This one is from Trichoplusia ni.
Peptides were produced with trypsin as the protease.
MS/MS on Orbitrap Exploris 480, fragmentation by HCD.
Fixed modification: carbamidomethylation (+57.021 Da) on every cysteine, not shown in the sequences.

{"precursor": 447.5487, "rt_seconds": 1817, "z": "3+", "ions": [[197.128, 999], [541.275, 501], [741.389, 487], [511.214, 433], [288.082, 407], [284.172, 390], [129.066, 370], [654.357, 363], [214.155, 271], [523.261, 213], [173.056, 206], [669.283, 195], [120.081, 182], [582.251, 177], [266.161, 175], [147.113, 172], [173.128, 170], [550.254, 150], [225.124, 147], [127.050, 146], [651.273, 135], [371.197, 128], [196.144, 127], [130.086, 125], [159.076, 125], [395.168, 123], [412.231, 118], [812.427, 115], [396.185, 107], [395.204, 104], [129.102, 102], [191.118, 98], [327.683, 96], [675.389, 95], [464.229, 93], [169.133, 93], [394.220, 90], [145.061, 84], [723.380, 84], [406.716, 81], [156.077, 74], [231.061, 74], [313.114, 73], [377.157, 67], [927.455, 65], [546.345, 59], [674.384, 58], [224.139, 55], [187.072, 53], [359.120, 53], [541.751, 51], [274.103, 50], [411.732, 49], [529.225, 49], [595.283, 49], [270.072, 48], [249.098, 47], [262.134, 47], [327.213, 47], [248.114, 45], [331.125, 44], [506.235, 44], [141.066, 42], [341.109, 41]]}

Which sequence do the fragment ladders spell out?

The precursor at m/z 447.5487 with charge 3+ has a neutral mass of 1339.624 Da.

y ladder (C-terminus first), start = water + proton (19.018):
y1 147.113: +128.095 = K
y2 284.172: +137.059 = H
y3 412.231: +128.059 = Q
y4 541.275: +129.044 = E
y5 654.357: +113.082 = L/I
y6 741.389: +87.032 = S
y7 812.427: +71.038 = A
y8 927.455: +115.028 = D
Step from the final y ion to the whole peptide (MH+): 413.18 = an unresolved gap

Putting the steps together: <413.18>DASLEQHK. This is not a full sequence. Mass does not tell L from I, so L stands for either.

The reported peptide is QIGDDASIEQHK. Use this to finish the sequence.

413.18: QIGD, 413.191 by calculation
Peptide mass: 1339.637 Da (calculated).

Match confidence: 0.90
Fragment ions: 129.102 y1-H2O+, 130.086 y1-NH3+, 141.066 internal AS-H2O, 145.061 internal GD-CO, 147.113 y1+, 159.076 internal AS, 173.056 internal GD, 187.072 internal DA, 214.155 a2+, 224.139 b2-H2O+, 225.124 b2-NH3+, 231.061 internal DD, 262.134 y4-H2O++, 266.161 y2-H2O+, 274.103 internal DAS, 284.172 y2+, 288.082 internal GDD, 327.683 y5++, 359.120 internal GDDA, 371.197 y6++, 377.157 internal EQH-H2O, 394.220 y3-H2O+, 395.168 internal EQH, 395.204 y3-NH3+, 396.185 b4-H2O+, 406.716 y7++, 412.231 y3+, 464.229 y8++, 511.214 b5-H2O+, 523.261 y4-H2O+, 529.225 b5+, 541.275 y4+, 550.254 y10++, 582.251 b6-H2O+, 654.357 y5+, 669.283 b7-H2O+, 723.380 y6-H2O+, 741.389 y6+, 812.427 y7+, 927.455 y8+